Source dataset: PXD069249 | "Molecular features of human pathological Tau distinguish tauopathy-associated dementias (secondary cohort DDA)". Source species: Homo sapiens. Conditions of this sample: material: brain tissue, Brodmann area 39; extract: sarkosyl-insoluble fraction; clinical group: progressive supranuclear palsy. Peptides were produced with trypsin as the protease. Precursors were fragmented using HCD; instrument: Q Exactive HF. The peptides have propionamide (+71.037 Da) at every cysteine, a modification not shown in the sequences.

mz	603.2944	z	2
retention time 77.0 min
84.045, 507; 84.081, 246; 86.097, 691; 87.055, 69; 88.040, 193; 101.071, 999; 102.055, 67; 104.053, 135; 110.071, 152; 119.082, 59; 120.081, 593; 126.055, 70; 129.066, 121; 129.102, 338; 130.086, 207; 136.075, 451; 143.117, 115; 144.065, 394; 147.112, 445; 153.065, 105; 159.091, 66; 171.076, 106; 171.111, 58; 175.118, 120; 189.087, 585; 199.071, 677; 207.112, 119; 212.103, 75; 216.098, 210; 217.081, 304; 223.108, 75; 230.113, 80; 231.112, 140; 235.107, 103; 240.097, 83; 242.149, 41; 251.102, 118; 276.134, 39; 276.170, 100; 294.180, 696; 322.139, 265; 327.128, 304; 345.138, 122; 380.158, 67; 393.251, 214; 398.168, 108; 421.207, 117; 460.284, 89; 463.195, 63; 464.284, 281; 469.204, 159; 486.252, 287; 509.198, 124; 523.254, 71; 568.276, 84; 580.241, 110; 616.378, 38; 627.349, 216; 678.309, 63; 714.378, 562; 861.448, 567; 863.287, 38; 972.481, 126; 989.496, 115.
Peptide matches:
#1 DTQFSYAVFK, probability 99%
Theoretical neutral mass: 1204.5764 Da; Precursor error: -1.8 ppm; Intensity explained: 76%; Cleavages seen: 8 of 9; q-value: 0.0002
Fragment assignments: Q immonium = 101.071, y(2) = 294.180, b(2)-H2O = 199.071, F immonium = 120.081, a(2) = 189.087, y(7) = 861.448, y(6) = 714.378, Q-NH3 immonium = 84.045, Y immonium = 136.075, y(1) = 147.112, y(1)-H2O = 129.102, b(2) = 217.081, b(3)-H2O = 327.128, y(8)-H2O++ = 486.252, y(4) = 464.284, int. SYA = 322.139, K-NH3 immonium = 84.081, y(5) = 627.349, y(3) = 393.251, y(1)-NH3 = 130.086, a(1) = 88.040, int. FSYA = 469.204, y(8)-NH3 = 972.481, b(3) = 345.138, int. FS-CO = 207.112, int. SY = 251.102, int. SYAV = 421.207, y(8) = 989.496, int. AV-CO = 143.117, int. FSY = 398.168, int. FS = 235.107, y(2)-H2O = 276.170, int. TQ = 230.113, int. SY-CO = 223.108, int. TQ-H2O = 212.103, int. FSY-H2O = 380.158, int. AV = 171.111, int. QF = 276.134